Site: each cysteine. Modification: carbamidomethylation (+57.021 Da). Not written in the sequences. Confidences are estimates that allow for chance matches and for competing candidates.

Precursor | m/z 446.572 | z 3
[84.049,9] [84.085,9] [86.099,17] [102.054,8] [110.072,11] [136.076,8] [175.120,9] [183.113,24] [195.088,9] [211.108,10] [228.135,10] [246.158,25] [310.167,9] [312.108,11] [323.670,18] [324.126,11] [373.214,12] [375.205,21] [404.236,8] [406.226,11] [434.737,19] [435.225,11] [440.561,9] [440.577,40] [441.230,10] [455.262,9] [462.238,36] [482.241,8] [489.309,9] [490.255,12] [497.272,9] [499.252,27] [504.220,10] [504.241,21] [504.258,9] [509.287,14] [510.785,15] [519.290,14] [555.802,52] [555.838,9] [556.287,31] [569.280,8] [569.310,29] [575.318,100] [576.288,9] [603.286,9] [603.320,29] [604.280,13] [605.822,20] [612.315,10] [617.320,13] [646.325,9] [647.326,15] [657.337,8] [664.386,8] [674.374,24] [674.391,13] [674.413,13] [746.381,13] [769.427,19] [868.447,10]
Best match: QVLEGHVLSEAR (prob. 0.99)
Formula: C57H96N18O19 | Calculated monoisotopic mass: 1336.7099 Da | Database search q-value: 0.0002 | Measured neutral mass: 1336.694 Da | Residues the ladder does not order: Q1-V2
Peak identities:
  86.10 Imm-L/I
  102.05 Imm-E
  110.07 Imm-H
  175.12 y1
  195.09 internal GH
  211.11 b2-NH3
  228.14 b2
  246.16 y2
  323.67 b6-H2O++
  375.21 y3
  406.23 y7++
  434.74 y8++
  440.58 precursor-H2O+++
  462.24 y4
  490.26 y9-H2O++
  499.25 y9++
  555.80 y10++
  575.32 y5
  646.33 b6-H2O
  647.33 b6-NH3
  674.39 y6
  746.38 b7-NH3

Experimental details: The origin of the sample is Homo sapiens. Protein cleavage by trypsin. Source instrument: TripleTOF 5600.